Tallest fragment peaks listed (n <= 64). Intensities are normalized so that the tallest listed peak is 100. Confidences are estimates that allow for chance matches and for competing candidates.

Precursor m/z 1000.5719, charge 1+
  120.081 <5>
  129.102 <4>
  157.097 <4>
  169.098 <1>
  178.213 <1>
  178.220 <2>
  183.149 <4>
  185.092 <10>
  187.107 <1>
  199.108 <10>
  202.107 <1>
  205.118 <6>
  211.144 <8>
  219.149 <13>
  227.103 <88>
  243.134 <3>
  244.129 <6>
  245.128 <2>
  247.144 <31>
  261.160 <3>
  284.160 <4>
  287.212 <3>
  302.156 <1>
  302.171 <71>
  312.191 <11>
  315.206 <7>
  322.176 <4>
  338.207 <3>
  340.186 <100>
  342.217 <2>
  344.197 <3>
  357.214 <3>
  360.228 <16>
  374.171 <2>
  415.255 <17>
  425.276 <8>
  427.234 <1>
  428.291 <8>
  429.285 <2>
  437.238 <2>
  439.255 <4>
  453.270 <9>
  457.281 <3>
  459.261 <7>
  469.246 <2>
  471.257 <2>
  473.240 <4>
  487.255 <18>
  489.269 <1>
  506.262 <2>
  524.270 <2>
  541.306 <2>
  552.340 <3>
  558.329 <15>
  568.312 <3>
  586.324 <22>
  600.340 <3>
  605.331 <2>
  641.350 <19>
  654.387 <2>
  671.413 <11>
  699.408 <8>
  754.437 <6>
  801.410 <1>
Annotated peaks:
imm F: 120.081
y2-H2O: 187.107
y2: 205.118
a2: 219.149
b2: 247.144
y3-H2O: 284.160
y3: 302.171
internal LPE-H2O: 322.176
internal LPE: 340.186
b3: 360.228
y4: 415.255
a4: 429.285
internal PELP: 437.238
internal VLPE: 439.255
internal LPEL: 453.270
b4: 457.281
internal PELPS: 524.270
a5: 558.329
b5-H2O: 568.312
b5: 586.324
y6: 641.350
a6: 671.413
b6: 699.408
y7: 754.437
Sequences that fit:
1. FVLPELPSV (secure)
Modifications: none | Molecular formula: C49H77N9O13 | Error: +0.5 ppm | Share of listed intensity explained: 60% | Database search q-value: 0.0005 | Source protein: IST1 homolog (IST1, P53990) | Taxon: Homo sapiens

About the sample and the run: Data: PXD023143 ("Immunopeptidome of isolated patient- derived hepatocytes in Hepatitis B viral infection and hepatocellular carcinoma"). This sample is of Homo sapiens origin. Sample details: extract: HLA-I bound peptides (immunoprecipitation). The workflow contained no protease digestion step. Instrument used: Orbitrap Fusion Lumos. Fragmentation used: HCD.